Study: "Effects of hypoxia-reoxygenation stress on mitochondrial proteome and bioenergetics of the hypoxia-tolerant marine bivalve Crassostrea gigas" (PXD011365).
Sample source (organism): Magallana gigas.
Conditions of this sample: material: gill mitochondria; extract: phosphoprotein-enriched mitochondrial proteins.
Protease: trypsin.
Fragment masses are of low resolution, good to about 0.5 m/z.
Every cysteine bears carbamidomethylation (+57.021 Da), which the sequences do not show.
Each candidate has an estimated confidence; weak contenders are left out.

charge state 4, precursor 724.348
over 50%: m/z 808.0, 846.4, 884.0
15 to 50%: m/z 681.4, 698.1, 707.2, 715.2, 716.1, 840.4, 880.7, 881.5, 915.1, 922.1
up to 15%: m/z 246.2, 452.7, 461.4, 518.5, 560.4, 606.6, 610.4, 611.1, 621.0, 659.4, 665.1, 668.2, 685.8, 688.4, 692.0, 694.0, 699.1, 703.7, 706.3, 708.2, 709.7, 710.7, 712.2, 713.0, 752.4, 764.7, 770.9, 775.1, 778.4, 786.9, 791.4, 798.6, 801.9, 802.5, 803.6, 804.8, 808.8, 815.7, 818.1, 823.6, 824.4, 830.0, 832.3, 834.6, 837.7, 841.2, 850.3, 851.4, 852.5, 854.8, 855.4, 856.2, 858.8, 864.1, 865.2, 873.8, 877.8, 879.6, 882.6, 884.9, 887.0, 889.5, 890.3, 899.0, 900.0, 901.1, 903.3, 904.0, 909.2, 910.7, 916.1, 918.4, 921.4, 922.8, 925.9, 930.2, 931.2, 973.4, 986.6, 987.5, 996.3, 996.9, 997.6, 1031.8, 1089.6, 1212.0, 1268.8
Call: MNIDPFNAYTDENIWHALQHSHLK
P(correct): 0.99
Not ruled out: none
Modified residues: none
Calculated mass: 2893.3606 Da
Bonds covered: 8 of 23
Measured neutral mass: 2893.363 Da
Order not fixed by the main ion series: P5-N7, T10-E12, N13-K24
Annotated peaks: b2 at 246.2 | b12^2 at 706.3 | y20^3 at 808.0 | b7 at 832.3 | y21^3 at 846.4 | y22^3 at 884.0 | b8 at 903.3 | y15^2 at 915.1 | y23^3 at 922.1 | y16-H2O^2 at 987.5 | y21^2 at 1268.8